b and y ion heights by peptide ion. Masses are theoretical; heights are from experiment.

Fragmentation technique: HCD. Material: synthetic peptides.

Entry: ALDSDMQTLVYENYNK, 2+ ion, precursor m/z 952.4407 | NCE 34
<pre>
	{830.368, 100} (y6+)
	{147.113, 88} (y1+)
	{929.436, 65} (y7+)
	{185.128, 61} (b2+)
	{300.155, 59} (b3+)
	{667.305, 55} (y5+)
	{538.262, 49} (y4+)
	{1402.667, 45} (y11+)
	{1143.568, 44} (y9+)
	{261.156, 40} (y2+)
	{1042.520, 36} (y8+)
	{502.214, 27} (b5+)
</pre>

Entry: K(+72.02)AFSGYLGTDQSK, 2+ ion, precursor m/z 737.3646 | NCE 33
<pre>
	{1202.569, 100} (y11+)
	{1055.500, 85} (y10+)
	{635.299, 77} (y6+)
	{419.229, 75} (b3+)
	{272.160, 74} (b2+)
	{968.468, 57} (y9+)
	{748.384, 56} (y7+)
	{506.261, 39} (b4+)
	{1273.606, 34} (y12+)
	{911.447, 24} (y8+)
	{477.230, 20} (y4+)
	{362.203, 19} (y3+)
	{578.278, 16} (y5+)
	{234.145, 13} (y2+)
	{147.113, 6} (y1+)
	{563.282, 4} (b5+)
	{726.346, 4} (b6+)
	{839.430, 2} (b7+)
	{896.451, 2} (b8+)
</pre>

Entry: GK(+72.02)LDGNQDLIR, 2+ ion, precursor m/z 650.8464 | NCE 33
<pre>
	{1043.548, 100} (y9+)
	{930.464, 89} (y8+)
	{258.145, 78} (b2+)
	{815.437, 55} (y7+)
	{175.119, 16} (y1+)
	{401.287, 14} (y3+)
	{371.229, 10} (b3+)
	{644.373, 8} (y5+)
	{516.314, 7} (y4+)
	{758.416, 7} (y6+)
	{288.203, 7} (y2+)
	{486.256, 2} (b4+)
	{522.278, 1} (y9++)
	{622.336, 1} (y10++)
</pre>

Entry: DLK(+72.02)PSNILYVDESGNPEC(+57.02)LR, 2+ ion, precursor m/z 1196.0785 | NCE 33
<pre>
	{429.234, 100} (b3+)
	{175.119, 32} (y1+)
	{229.118, 24} (b2+)
	{288.203, 20} (y2+)
	{840.446, 19} (b7+)
	{845.393, 19} (y7+)
</pre>

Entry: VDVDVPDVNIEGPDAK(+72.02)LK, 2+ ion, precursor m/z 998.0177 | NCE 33
<pre>
	{1467.769, 100} (y13+)
	{429.198, 72} (b4+)
	{215.103, 44} (b2+)
	{800.451, 44} (y7+)
	{929.494, 28} (y8+)
	{1156.621, 22} (y10+)
	{314.171, 21} (b3+)
	{743.430, 14} (y6+)
	{531.350, 13} (y4+)
	{1042.578, 12} (y9+)
	{1255.689, 12} (y11+)
	{734.388, 10} (y13++)
	{1370.716, 7} (y12+)
	{528.266, 7} (b5+)
	{460.313, 6} (y3+)
	{147.113, 4} (y1+)
	{740.346, 3} (b7+)
	{260.197, 3} (y2+)
	{1681.864, 3} (y15+)
	{1566.837, 2} (y14+)
	{783.922, 1} (y14++)
	{646.377, 1} (y5+)
	{839.415, 1} (b8+)
</pre>

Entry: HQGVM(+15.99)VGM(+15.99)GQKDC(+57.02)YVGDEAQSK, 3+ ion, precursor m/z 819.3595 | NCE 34
<pre>
	{734.332, 100} (y7+)
	{833.400, 60} (y8+)
	{569.250, 38} (b5+)
	{668.318, 35} (b6+)
	{1057.455, 31} (b10+)
	{562.283, 29} (y5+)
	{234.145, 26} (y2+)
	{433.241, 25} (y4+)
	{996.463, 25} (y9+)
	{422.215, 25} (b4+)
	{266.125, 24} (b2+)
	{725.340, 23} (b7+)
	{872.375, 16} (b8+)
	{363.174, 15} (b7++)
	{362.203, 14} (y3+)
	{677.310, 13} (y6+)
	{147.113, 9} (y1+)
	{323.146, 8} (b3+)
	{285.129, 8} (b5++)
	{465.202, 6} (b9++)
	{334.663, 6} (b6++)
	{417.204, 6} (y8++)
	{929.397, 6} (b9+)
	{436.691, 5} (b8++)
</pre>

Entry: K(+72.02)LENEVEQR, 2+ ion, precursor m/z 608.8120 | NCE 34
<pre>
	{903.417, 100} (y7+)
	{1016.501, 42} (y8+)
	{774.374, 39} (y6+)
	{303.178, 21} (y2+)
	{314.207, 18} (b2+)
	{531.289, 18} (y4+)
	{175.119, 17} (y1+)
	{443.250, 14} (b3+)
	{432.220, 13} (y3+)
	{660.331, 13} (y5+)
	{686.336, 4} (b5+)
	{557.293, 3} (b4+)
</pre>

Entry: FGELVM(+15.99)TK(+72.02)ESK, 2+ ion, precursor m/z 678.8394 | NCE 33
<pre>
	{334.140, 100} (b3+)
	{811.387, 93} (y6+)
	{910.455, 77} (y7+)
	{205.097, 76} (b2+)
	{664.351, 49} (y5+)
	{1023.539, 35} (y8+)
	{447.224, 27} (b4+)
	{563.304, 23} (y4+)
	{1209.603, 23} (y10+)
	{234.145, 21} (y2+)
	{363.187, 12} (y3+)
	{147.113, 11} (y1+)
	{1152.582, 10} (y9+)
	{455.731, 8} (y7++)
	{794.375, 4} (b7+)
	{512.273, 3} (y8++)
	{546.292, 3} (b5+)
	{406.197, 2} (y6++)
	{693.328, 1} (b6+)
	{605.305, 1} (y10++)
	{994.491, 1} (b8+)
</pre>

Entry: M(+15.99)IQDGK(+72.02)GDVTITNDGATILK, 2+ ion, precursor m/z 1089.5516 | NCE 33
<pre>
	{1417.753, 100} (y14+)
	{932.505, 92} (y9+)
	{1146.636, 80} (y11+)
	{602.387, 59} (y6+)
	{389.185, 50} (b3+)
	{261.127, 42} (b2+)
	{1045.589, 41} (y10+)
	{831.457, 41} (y8+)
	{474.329, 32} (y4+)
	{717.414, 28} (y7+)
	{260.197, 25} (y2+)
	{504.212, 24} (b4+)
	{1245.705, 24} (y12+)
	{147.113, 21} (y1+)
	{1674.891, 19} (y16+)
	{1360.732, 19} (y13+)
	{373.281, 18} (y3+)
	{933.398, 17} (b8+)
</pre>

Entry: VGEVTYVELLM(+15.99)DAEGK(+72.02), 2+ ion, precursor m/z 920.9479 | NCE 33
<pre>
	{286.140, 100} (b3+)
	{1093.508, 41} (y9+)
	{157.097, 39} (b2+)
	{1355.640, 28} (y11+)
	{1192.577, 26} (y10+)
	{1456.688, 19} (y12+)
	{385.208, 12} (b4+)
	{649.319, 11} (b6+)
	{486.256, 7} (b5+)
</pre>

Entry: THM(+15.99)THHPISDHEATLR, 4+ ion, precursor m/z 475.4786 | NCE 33
<pre>
	{460.288, 100} (y4+)
	{589.330, 82} (y5+)
	{363.698, 29} (y6++)
	{175.119, 26} (y1+)
	{389.251, 25} (y3+)
	{464.728, 25} (y8++)
	{928.448, 20} (y8+)
	{239.114, 18} (b2+)
	{726.389, 10} (y6+)
	{288.203, 8} (y2+)
	{841.416, 7} (y7+)
	{381.161, 6} (b6++)
	{421.212, 5} (y7++)
	{386.149, 4} (b3+)
	{624.256, 4} (b5+)
	{310.154, 3} (y8+++)
	{505.255, 3} (y13+++)
	{487.197, 3} (b4+)
	{486.229, 2} (b8++)
</pre>

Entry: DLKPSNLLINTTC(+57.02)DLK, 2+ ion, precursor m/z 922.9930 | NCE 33
<pre>
	{1488.773, 100} (y13+)
	{964.477, 36} (y8+)
	{851.393, 35} (y7+)
	{1077.561, 29} (y9+)
	{147.113, 19} (y1+)
	{260.197, 16} (y2+)
	{1190.645, 13} (y10+)
	{808.937, 12} (y14++)
	{1391.720, 12} (y12+)
	{737.350, 12} (y6+)
	{636.302, 10} (y5+)
	{454.266, 9} (b4+)
	{535.254, 8} (y4+)
	{1470.762, 8} (b13+)
	{229.118, 7} (b2+)
	{1304.688, 7} (y11+)
	{357.213, 7} (b3+)
	{744.890, 6} (y13++)
	{375.224, 5} (y3+)
	{881.509, 4} (b8+)
	{768.425, 4} (b7+)
	{1585.789, 4} (b14+)
	{541.298, 3} (b5+)
	{865.479, 3} (y15++)
</pre>

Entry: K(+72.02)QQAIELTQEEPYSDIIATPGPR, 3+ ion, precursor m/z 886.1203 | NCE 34
<pre>
	{1286.674, 100} (y12+)
	{426.246, 50} (y4+)
	{711.415, 45} (y7+)
	{598.331, 43} (y6+)
	{1026.558, 40} (y10+)
	{527.294, 32} (y5+)
	{770.404, 31} (b6+)
	{824.499, 26} (y8+)
	{641.362, 25} (b5+)
	{939.526, 24} (y9+)
	{329.182, 24} (b2+)
	{528.278, 23} (b4+)
	{175.119, 17} (y1+)
	{1189.621, 16} (y11+)
	{883.488, 15} (b7+)
	{457.241, 14} (b3+)
	{1415.717, 11} (y13+)
	{984.536, 7} (b8+)
	{643.841, 7} (y12++)
	{1370.680, 6} (b11+)
	{1544.759, 6} (y14+)
	{492.772, 4} (b8++)
	{385.706, 4} (b6++)
	{1241.621, 4} (b22++)
	{1241.637, 4} (b10+)
	{621.322, 3} (b10++)
	{272.172, 3} (y2+)
	{708.362, 2} (y13++)
	{1112.595, 2} (b9+)
	{321.184, 1} (b5++)
</pre>

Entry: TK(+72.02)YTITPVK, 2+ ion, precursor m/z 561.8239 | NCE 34
<pre>
	{821.477, 100} (y7+)
	{343.234, 67} (y3+)
	{302.171, 49} (b2+)
	{147.113, 38} (y1+)
	{658.413, 30} (y6+)
	{444.282, 22} (y4+)
	{465.234, 16} (b3+)
	{557.366, 8} (y5+)
	{246.181, 7} (y2+)
	{877.467, 6} (b7+)
</pre>